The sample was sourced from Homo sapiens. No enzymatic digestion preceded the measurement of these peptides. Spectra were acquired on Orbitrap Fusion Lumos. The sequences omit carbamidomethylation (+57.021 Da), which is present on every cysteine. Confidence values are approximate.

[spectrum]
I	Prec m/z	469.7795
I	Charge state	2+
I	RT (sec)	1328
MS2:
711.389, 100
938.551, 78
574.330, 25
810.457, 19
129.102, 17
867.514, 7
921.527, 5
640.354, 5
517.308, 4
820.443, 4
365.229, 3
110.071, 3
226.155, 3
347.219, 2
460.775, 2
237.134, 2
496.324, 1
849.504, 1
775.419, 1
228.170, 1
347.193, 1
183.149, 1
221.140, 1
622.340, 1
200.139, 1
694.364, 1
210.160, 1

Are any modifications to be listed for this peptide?
No, there is none to report.

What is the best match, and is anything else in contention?
KVHGSLARA
Assignment confidence: near certain, 99%
Next best: -

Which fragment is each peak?
110.07 = H immonium, 210.16 = b2-H2O, 228.17 = b2, 237.13 = internal-VH, 347.19 = y7-H2O^2+, 347.22 = b3-H2O, 365.23 = b3, 460.78 = precursor-H2O^2+, 517.31 = y5, 574.33 = y6, 694.36 = y7-NH3, 711.39 = y7, 810.46 = y8, 849.50 = b8, 938.55 = precursor

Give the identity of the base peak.
Peak at m/z 711.389, assigned y7: the last 7 residues (HGSLARA), charge 1+.